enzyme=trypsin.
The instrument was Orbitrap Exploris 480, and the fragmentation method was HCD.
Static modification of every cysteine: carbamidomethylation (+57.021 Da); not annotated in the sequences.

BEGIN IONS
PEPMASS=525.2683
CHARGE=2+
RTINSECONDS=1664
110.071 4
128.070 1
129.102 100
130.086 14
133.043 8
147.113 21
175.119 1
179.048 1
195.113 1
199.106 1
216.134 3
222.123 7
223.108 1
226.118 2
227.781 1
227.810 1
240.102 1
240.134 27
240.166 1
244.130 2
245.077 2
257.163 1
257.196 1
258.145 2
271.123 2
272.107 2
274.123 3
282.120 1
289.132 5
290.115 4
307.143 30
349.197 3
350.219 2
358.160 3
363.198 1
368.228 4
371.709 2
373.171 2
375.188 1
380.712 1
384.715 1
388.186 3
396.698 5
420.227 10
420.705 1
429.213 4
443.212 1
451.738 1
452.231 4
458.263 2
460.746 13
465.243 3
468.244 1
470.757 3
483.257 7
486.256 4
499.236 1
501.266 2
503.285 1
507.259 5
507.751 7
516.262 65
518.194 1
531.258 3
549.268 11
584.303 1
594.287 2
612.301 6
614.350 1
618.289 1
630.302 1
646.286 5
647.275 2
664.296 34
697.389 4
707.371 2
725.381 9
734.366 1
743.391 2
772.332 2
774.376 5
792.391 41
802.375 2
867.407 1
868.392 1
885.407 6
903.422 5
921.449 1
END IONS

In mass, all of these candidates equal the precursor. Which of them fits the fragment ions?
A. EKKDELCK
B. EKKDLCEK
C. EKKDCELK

Answer: A, EKKDELCK. Matched b and y ions by option: 13 for A, 11 for B and 9 for C.

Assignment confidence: near certain, 99%
Annotated peaks: 129.102 [y1-H2O], 130.086 [y1-NH3], 133.043 [imm(C(cam))], 147.113 [y1], 216.134 [int. KD-CO], 240.134 [b2-H2O], 244.130 [int. KD], 245.077 [int. DE], 257.196 [int. KK], 258.145 [b2], 274.123 [int. LC], 289.132 [y2-H2O], 290.115 [y2-NH3], 307.143 [y2], 358.160 [int. DEL], 363.198 [b6-H2O(2+)], 368.228 [b3-H2O], 373.171 [int. KDE], 388.186 [y6-NH3(2+)], 396.698 [y6(2+)], 420.227 [y3], 443.212 [b7-H2O(2+)], 451.738 [y7-H2O(2+)], 452.231 [y7-NH3(2+)], 460.746 [y7(2+)], 483.257 [b4-H2O], 486.256 [int. KDEL], 501.266 [b4], 516.262 [p-H2O(2+)], 518.194 [int. DELC], 531.258 [y4-H2O], 549.268 [y4], 612.301 [b5-H2O], 630.302 [b5], 646.286 [y5-H2O], 647.275 [y5-NH3], 664.296 [y5], 725.381 [b6-H2O], 743.391 [b6], 774.376 [y6-H2O], 792.391 [y6], 885.407 [b7-H2O], 903.422 [b7]